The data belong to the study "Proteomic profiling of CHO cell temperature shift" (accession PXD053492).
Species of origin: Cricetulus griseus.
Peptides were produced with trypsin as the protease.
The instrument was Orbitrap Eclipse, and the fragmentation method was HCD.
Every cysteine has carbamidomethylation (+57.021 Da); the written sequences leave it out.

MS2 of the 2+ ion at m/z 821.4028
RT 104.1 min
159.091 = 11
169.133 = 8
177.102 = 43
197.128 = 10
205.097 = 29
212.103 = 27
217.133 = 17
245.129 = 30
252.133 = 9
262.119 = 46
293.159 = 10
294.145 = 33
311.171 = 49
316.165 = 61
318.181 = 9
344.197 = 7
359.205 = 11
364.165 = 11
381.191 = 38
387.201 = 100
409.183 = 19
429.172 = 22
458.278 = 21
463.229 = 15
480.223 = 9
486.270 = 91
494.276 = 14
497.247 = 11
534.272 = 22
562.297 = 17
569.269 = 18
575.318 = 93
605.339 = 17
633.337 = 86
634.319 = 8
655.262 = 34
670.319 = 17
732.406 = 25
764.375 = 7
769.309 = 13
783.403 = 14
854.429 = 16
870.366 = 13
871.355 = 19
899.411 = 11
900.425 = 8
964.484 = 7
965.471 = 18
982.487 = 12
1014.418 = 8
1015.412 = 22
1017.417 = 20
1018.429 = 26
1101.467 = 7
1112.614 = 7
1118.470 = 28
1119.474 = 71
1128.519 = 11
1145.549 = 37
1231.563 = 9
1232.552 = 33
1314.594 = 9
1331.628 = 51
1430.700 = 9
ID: NPVWYQALTHGLNE
Estimated confidence: near certain, 99%
Alternatives: -
Mods: none | Monoisotopic mass: 1640.7947 Da | Precursor error: -2.2 ppm | Cleavages seen: 10 of 13 | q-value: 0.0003 | Order taken from the database: H10-G11, L12-E14
Peak annotations: immonium W (159.091) | b2 (212.103) | b3-H2O (293.159) | b3-NH3 (294.145) | b3 (311.171) | b4-NH3 (480.223) | b4 (497.247) | y5 (569.269) | b11^2 (634.319) | y6 (670.319) | y13^2 (764.375) | y7 (783.403) | y8 (854.429) | y9-H2O (964.484) | y9-NH3 (965.471) | y9 (982.487) | y10-NH3 (1128.519) | y10 (1145.549) | y11-NH3 (1314.594) | y11 (1331.628) | y12 (1430.700)